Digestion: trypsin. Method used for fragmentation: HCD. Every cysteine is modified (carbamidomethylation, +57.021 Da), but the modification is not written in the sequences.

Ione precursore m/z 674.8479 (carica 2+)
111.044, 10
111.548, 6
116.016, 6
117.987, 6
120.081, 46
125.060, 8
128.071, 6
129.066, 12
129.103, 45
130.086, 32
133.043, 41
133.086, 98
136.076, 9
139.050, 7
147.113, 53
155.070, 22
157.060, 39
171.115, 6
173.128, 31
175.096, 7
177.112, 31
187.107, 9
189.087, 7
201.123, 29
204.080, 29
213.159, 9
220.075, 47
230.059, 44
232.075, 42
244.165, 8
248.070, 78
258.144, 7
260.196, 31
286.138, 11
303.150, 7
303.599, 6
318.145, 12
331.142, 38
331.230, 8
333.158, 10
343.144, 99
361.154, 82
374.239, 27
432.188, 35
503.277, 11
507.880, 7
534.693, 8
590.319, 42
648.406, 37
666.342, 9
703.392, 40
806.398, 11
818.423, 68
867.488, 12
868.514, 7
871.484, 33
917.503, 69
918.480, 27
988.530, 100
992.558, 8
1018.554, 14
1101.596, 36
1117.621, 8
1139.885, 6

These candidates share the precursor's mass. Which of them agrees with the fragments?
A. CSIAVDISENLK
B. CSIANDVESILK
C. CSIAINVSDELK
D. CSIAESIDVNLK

Result: A, CSIAVDISENLK. Matched b and y ions by option: 13 for A, 8 for B, 8 for C and 9 for D.

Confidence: 90%
Assigned peaks: [(147.113, "y1"), (260.196, "y2"), (374.239, "y3"), (503.277, "y4"), (590.319, "y5"), (703.392, "y6"), (818.423, "y7"), (917.503, "y8"), (988.530, "y9"), (1101.596, "y10"), (248.070, "b2"), (361.154, "b3"), (432.188, "b4"), (129.103, "y1-H2O"), (130.086, "y1-NH3"), (230.059, "b2-H2O"), (343.144, "b3-H2O"), (133.043, "a1"), (220.075, "a2"), (333.158, "a3"), (666.342, "precursor-NH3^2+"), (173.128, "SI-CO internal"), (201.123, "SI internal"), (286.138, "AVD internal")]